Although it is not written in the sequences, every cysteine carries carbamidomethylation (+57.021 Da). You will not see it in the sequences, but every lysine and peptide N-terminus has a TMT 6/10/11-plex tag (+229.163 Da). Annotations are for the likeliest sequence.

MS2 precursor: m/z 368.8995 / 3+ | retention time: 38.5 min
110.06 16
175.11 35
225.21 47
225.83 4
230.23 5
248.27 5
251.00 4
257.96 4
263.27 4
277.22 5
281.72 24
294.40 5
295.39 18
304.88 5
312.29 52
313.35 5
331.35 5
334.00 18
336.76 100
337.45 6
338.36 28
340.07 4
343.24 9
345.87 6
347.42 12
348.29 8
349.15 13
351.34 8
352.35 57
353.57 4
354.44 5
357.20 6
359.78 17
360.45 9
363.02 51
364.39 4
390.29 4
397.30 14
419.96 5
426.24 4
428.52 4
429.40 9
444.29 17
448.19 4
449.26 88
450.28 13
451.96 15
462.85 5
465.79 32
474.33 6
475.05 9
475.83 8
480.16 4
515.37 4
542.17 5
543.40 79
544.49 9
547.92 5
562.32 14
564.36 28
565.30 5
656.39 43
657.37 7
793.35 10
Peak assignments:
* 175.11 = y1+ +R
* 312.29 = y2+ +H
* 449.26 = y3+ +H
* 225.21 = y3++
* 562.32 = y4+ +I
* 281.72 = y4++
* 331.35 = y5++ +V
* 343.24 = b1+ +L
* 444.29 = b2+ +T
* 543.40 = b3+ +V
* 656.39 = b4+ +I
* 397.30 = b5++ +H
* 465.79 = b6++ +H
* 426.24 = b2-H2O+
* 515.37 = a3+
* 363.02 = prec-H2O+++
* 110.06 = H immonium
* 450.28 = y3+ M+1
* 544.49 = b3+ M+1
* 657.37 = b4+ M+1
Top hit: LTVIHHR (99%)
PTMs: only the fixed ones; Chemical formula: C47[13C]4H86N15[15N]O11; Calculated monoisotopic mass: 1103.6767 Da; Backbone bonds with an ion: 6 of 6; Protein match: Fungal lipase-like domain-containing protein (PAPYR_12405, A0ABQ8U6H4); Species: Paratrimastix pyriformis; Residues the ladder does not order: none

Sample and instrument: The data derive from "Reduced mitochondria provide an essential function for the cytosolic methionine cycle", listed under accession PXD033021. The sample was taken from Paratrimastix pyriformis. Experimental condition: material: cells; tmt channels: differential centrifugation subcellular fractions (LOPIT). Peptides were produced with trypsin as the protease. Note that the data were acquired on Orbitrap Fusion with CID fragmentation. Fragment m/z values are accurate only to about 0.5.